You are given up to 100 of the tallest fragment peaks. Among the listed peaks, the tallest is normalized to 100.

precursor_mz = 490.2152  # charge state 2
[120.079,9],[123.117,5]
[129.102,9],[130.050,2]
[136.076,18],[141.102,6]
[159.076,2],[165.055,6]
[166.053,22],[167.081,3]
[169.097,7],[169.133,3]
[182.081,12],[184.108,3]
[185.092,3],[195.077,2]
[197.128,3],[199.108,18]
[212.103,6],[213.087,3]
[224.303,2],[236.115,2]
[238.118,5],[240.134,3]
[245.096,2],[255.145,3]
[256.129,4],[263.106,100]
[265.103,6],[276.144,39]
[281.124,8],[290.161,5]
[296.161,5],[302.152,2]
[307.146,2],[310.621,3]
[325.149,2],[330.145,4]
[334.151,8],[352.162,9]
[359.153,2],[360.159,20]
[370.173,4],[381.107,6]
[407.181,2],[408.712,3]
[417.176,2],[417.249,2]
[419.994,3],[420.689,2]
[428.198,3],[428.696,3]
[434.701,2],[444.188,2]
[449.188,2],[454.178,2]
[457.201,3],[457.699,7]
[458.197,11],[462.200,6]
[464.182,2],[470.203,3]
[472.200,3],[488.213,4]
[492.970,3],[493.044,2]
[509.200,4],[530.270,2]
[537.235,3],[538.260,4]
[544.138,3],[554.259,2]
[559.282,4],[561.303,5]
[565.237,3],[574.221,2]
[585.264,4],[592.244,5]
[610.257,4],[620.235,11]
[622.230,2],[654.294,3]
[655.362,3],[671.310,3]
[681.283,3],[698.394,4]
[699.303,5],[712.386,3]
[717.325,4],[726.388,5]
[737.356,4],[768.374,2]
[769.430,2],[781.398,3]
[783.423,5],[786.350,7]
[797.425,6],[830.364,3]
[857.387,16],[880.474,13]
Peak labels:
  166.05 y1
  263.11 y2
  610.26 y5
  212.10 b2
  370.17 b4
  554.26 b6
  717.33 b7
  199.11 y2-CH4SO
  245.10 y2-H2O
  592.24 y5-H2O
  195.08 b2-NH3
  281.12 b3-H2O
  352.16 b4-H2O
  537.24 b6-NH3
  699.30 b7-H2O
  184.11 a2
  238.12 internal-PSA-H2O
  256.13 internal-PSA
  136.08 imm(Y)
Potential peptides: {"NPSAPSYPM[Oxidation]": "99%"}
PTMs: oxidation on M9; Mass error: +4.2 ppm; Explained intensity: 37%; Bonds covered: 5 of 8; Protein match: Polyadenylate-binding protein 1 (PABPC1, P11940); Measured neutral mass: 978.416 Da

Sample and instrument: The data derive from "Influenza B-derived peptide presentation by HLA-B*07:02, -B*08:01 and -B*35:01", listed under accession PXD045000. Derived from Homo sapiens. Experimental condition: strain: C1R.B*35:01; material: B-lymphoblastoid cells; genotype: transfected with HLA-B*35:01; treatment: uninfected; extract: HLA class I peptides immunopurified with W6/32 antibody; fraction: pool 2. The experiment did not involve protease digestion of the sample. The mass spectrometer used for acquisition was Q Exactive.